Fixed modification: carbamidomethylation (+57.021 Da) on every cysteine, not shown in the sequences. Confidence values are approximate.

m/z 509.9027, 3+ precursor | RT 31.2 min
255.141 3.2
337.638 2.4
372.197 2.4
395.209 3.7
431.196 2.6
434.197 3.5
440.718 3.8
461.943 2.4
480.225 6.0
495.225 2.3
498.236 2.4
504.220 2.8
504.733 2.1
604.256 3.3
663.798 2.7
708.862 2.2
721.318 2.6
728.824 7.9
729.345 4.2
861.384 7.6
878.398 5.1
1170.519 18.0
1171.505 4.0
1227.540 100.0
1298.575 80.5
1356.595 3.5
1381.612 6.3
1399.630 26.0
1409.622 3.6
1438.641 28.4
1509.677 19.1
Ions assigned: 395.209 = y(3)+ +GYR, 878.398 = y(7)+, 1170.519 = y(9)+ +YE, 1227.540 = y(10)+ +G, 1298.575 = y(11)+ +A, 1399.630 = y(12)+ +T, 728.824 = y(13)++ +G, 861.384 = y(7)-NH3+, 431.196 = y(7)-NH3++, 495.225 = y(8)-H2O++, 1381.612 = y(12)-H2O+, 1438.641 = y(13)-H2O+, 504.220 = prec-NH3+++
Top hit: AGTAGYEPDRDGYR (prob. 0.99)
PTMs: none
Chemical formula: C64H94N20O24
Precursor error: +7.4 ppm
Cleavages seen: 7 of 13
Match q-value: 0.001
Order not shown by the fragments: Y6-E7, P8-D11, G12-R14

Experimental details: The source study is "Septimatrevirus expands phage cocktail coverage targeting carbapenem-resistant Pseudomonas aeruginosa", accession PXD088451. Proteolysis: trypsin. Tandem mass spectra were obtained on timsTOF HT.